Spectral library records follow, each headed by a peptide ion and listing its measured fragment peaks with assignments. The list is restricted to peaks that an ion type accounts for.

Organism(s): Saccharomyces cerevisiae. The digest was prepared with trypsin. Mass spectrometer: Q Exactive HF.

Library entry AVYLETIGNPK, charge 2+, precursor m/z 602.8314
84.081(7) (Imm-K-17)
86.097(25) (Imm-L/I)
129.102(13) (y_1-18)
136.076(100) (Imm-Y)
143.118(40) (a_2)
147.113(8) (y_1)
171.113(20) (b_2)
197.128(3) (int. TI-18)
213.087(5) (int. ET-18)
215.139(7) (int. TI)
226.155(9) (y_2-18)
231.097(3) (int. ET)
243.134(8) (int. LE)
244.165(41) (y_2)
249.159(30) (int. YL-28)
277.154(10) (int. YL)
285.156(3) (int. IGN)
326.170(7) (int. LET-18)
334.176(10) (b_3)
341.182(8) (y_3-17)
344.181(6) (int. LET)
358.208(7) (y_3)
398.203(9) (y_4-17)
406.196(3) (int. YLE)
415.230(16) (y_4)
528.313(6) (y_5)
629.360(12) (y_6)
740.392(5) (y_7-18)
758.403(14) (y_7)
871.486(5) (y_8)
Estimated probability: 0.99